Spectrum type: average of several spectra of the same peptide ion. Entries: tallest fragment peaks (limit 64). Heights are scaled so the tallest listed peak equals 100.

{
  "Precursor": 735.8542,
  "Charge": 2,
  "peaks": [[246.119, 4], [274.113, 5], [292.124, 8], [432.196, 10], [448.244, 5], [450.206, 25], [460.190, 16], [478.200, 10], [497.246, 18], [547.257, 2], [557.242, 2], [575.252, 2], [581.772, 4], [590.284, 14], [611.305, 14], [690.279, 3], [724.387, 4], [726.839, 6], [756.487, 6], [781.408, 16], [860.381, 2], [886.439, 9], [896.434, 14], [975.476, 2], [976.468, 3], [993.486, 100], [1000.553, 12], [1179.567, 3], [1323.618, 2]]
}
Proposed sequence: FGSWPDGLYSSVR 0.99
PTMs: none
Theoretical neutral mass: 1469.6939 Da
Share of listed intensity explained: 87%
Residues the ladder does not order: G2-S3, S10-R13
Labelled peaks:
- 993.486: y9+
- 450.206: a4+
- 497.246: y9++
- 781.408: y7+
- 460.190: b4-H2O+
- 896.434: y8+
- 611.305: y5+
- 590.284: y10++
- 478.200: b4+
- 292.124: b3+
- 726.839: precursor-H2O++
- 448.244: y4+
- 274.113: b3-H2O+
- 581.772: y10-NH3++
- 724.387: y6+
- 1179.567: y10+
- 976.468: y9-NH3+
- 690.279: b6+
- 575.252: b5+
- 975.476: y9-H2O+
- 860.381: b8+
- 547.257: a5+
- 557.242: b5-H2O+
- 1323.618: y12+

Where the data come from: The origin of the sample is Zea mays. Dissociation method: CID.